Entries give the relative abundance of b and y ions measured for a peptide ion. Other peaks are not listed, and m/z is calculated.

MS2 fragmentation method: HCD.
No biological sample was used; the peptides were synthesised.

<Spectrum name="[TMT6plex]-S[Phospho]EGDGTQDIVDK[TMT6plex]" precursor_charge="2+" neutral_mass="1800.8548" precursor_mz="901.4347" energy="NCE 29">
<mz>376.276 397.169 491.303 526.211 583.233 590.371 698.260 703.455 755.281 818.482 946.541 1047.588 1099.414 1104.610 1212.498 1219.637 1276.658 1405.701 1426.594</mz>
<rel>100 14 24 7 4 21 34 33 5 11 6 4 10 43 4 2 9 7 8</rel>
<ann>"y1" "b1" "y2" "b2" "b3" "y3" "b4" "y4" "b5" "y5" "y6" "y7" "b8" "y8" "b9" "y9" "y10" "y11" "b11"</ann>
</Spectrum>

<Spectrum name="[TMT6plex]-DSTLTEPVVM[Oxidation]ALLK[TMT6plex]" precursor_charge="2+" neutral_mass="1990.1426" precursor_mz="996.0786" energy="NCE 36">
<mz>345.197 376.276 432.229 489.360 533.277 558.357 602.444 646.361 673.481 747.409 820.516 876.451 919.585 973.504 1072.572 1115.706 1171.641 1244.749 1318.676 1345.796 1389.713 1502.797 1615.881</mz>
<rel>24 56 15 30 35 2 22 42 20 40 6 100 5 9 24 18 19 3 3 5 3 3 1</rel>
<ann>"b1" "y1" "b2" "y2" "b3" "y8++" "y3" "b4" "y4" "b5" "y5" "b6" "y6" "b7" "b8" "y8" "b9" "y9" "b10" "y10" "b11" "b12" "b13"</ann>
</Spectrum>

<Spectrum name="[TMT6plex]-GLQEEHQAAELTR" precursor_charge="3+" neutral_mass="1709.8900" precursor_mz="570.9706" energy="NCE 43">
<mz>175.119 276.167 287.192 389.251 400.276 462.243 463.246 518.293 526.272 528.334 561.791 589.330 597.309 657.377 660.367 786.419 788.426 923.478 925.485 1054.528</mz>
<rel>72 16 34 41 81 38 9 16 25 91 12 38 6 100 84 84 50 6 9 3</rel>
<ann>"y1" "y2" "b1" "y3" "b2" "b6++" "y8++" "y4" "b7++" "b3" "b8++" "y5" "b9++" "b4" "y6" "b5" "y7" "b6" "y8" "y9"</ann>
</Spectrum>

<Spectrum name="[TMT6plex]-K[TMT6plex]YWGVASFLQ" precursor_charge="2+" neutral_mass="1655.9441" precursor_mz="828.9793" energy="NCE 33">
<mz>147.076 260.160 407.229 494.261 546.834 565.298 582.352 587.428 625.869 699.403 750.491 755.945 936.571 993.592 1092.661 1163.698 1250.730 1397.798 1510.882</mz>
<rel>28 24 3 2 25 1 39 8 100 92 5 61 4 5 8 9 8 5 3</rel>
<ann>"y1" "y2" "y3" "y4" "b5++" "y5" "b6++" "b1" "b7++" "b8++" "b2" "b9++" "b3" "b4" "b5" "b6" "b7" "b8" "b9"</ann>
</Spectrum>

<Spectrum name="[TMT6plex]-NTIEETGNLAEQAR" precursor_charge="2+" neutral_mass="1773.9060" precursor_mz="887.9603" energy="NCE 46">
<mz>175.119 246.156 344.213 374.215 445.261 503.257 558.345 574.294 687.387 801.421 816.430 858.443 917.478 959.490 974.499 1088.542 1217.576 1330.660</mz>
<rel>88 19 100 33 90 7 48 13 61 4 34 13 9 10 17 28 5 3</rel>
<ann>"y1" "y2" "b1" "y3" "b2" "y4" "b3" "y5" "b4" "y7" "b5" "y8" "b6" "y9" "b7" "b8" "y11" "y12"</ann>
</Spectrum>

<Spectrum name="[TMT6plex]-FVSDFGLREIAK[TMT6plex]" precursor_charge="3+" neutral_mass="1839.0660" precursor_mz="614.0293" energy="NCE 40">
<mz>376.276 377.239 423.274 447.313 476.307 479.816 508.327 560.397 563.339 576.324 581.861 639.374 640.845 678.366 682.890 689.440 697.388 732.425 825.434 882.456 995.540 1162.715 1364.774</mz>
<rel>31 35 3 45 17 2 4 22 9 7 100 2 3 71 6 20 2 11 7 22 4 1 1</rel>
<ann>"y1" "b1" "y5++" "y2" "b2" "y6++" "y7++" "y3" "b3" "b8++" "y8++" "y9++" "b9++" "b4" "y10++" "y4" "b10++" "y11++" "b5" "b6" "b7" "y8" "y10"</ann>
</Spectrum>

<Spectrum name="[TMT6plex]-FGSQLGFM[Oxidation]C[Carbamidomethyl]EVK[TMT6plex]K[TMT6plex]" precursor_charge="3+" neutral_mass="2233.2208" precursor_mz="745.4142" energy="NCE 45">
<mz>367.270 376.276 377.239 416.805 434.260 481.326 521.292 561.341 649.351 733.534 762.435 819.456 832.602 961.645 966.525 1121.675 1857.997 1858.960</mz>
<rel>5 62 35 15 32 17 50 6 100 24 37 60 12 8 24 7 2 3</rel>
<ann>"y2++" "y1" "b1" "y3++" "b2" "y4++" "b3" "y5++" "b4" "y2" "b5" "b6" "y3" "y4" "b7" "y5" "y12" "b12"</ann>
</Spectrum>

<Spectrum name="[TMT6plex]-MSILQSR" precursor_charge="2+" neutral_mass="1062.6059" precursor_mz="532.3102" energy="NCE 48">
<mz>175.119 262.151 361.211 390.210 448.243 503.294 561.327 616.378 674.411 703.410 802.469</mz>
<rel>51 14 29 9 100 9 68 5 18 10 2</rel>
<ann>"y1" "y2" "b1" "y3" "b2" "y4" "b3" "y5" "b4" "y6" "b5"</ann>
</Spectrum>

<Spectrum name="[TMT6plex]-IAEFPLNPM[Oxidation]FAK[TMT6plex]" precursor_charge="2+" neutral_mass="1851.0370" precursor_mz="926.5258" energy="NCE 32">
<mz>343.254 376.276 414.291 447.313 543.334 581.828 594.381 655.362 690.402 741.417 787.455 838.469 900.539 952.512 1014.582 1065.596 1111.635 1162.649 1258.670 1309.718 1405.739 1438.760 1476.776 1509.797</mz>
<rel>46 30 29 20 92 5 17 4 100 2 8 37 22 10 56 3 2 35 2 11 2 4 4 10</rel>
<ann>"b1" "y1" "b2" "y2" "b3" "y8++" "y3" "y9++" "b4" "y4" "b5" "y5" "b6" "y6" "b7" "y7" "b8" "y8" "b9" "y9" "b10" "y10" "b11" "y11"</ann>
</Spectrum>

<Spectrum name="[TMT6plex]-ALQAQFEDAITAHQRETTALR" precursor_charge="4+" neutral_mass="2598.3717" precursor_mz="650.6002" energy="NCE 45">
<mz>175.119 288.203 301.207 359.240 414.291 460.288 487.773 542.350 556.302 561.336 591.821 613.387 642.344 690.378 698.886 734.405 741.446 791.918 856.440 888.514 929.974 1111.597 1132.584</mz>
<rel>49 4 44 3 71 3 2 100 4 8 6 39 13 11 5 13 31 8 6 3 3 2 2</rel>
<ann>"y1" "y2" "b1" "y3" "b2" "y4" "y8++" "b3" "y9++" "y5" "y10++" "b4" "y11++" "y6" "y12++" "y13++" "b5" "y14++" "y15++" "b6" "y16++" "y9" "b8"</ann>
</Spectrum>

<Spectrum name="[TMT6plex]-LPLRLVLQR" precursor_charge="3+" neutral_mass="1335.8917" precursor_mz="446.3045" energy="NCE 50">
<mz>175.119 303.178 343.254 355.250 411.792 416.262 461.326 497.830 515.330 553.391 628.414</mz>
<rel>47 8 100 32 4 13 2 1 13 11 13</rel>
<ann>"y1" "y2" "b1" "b4++" "b5++" "y3" "b6++" "y8++" "y4" "b3" "y5"</ann>
</Spectrum>